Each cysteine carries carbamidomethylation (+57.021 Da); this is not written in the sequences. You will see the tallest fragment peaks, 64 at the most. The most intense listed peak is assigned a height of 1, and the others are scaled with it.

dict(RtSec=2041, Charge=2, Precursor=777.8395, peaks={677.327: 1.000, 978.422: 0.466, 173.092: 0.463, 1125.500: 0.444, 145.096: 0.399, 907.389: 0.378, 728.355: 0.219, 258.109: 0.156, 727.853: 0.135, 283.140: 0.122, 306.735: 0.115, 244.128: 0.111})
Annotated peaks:
677.327 y6
907.389 y8 +DD
978.422 y9 +A
1125.500 y10 +F
173.092 b2 +TA
244.128 b3 +A
283.140 b4-H2O
145.096 a2
258.109 internal AGE
Call: TAAGEFADDPCSSVK
Certainty: 90%
Calculated mass: 1553.6668 Da
Intensity explained: 88%
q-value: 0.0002
Organism: Canis lupus
Neutral mass: 1553.664 Da
Order not shown by the fragments: T1-A2, G4-E5, P10-K15

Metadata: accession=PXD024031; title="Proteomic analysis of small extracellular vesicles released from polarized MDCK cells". Taxon: Canis lupus familiaris. Experimental condition: strain: MDCK; material: small extracellular vesicles (100,000 g pellet) from conditioned medium; medium: culture medium without fetal bovine serum. Digestion: trypsin. Data acquired on Q Exactive.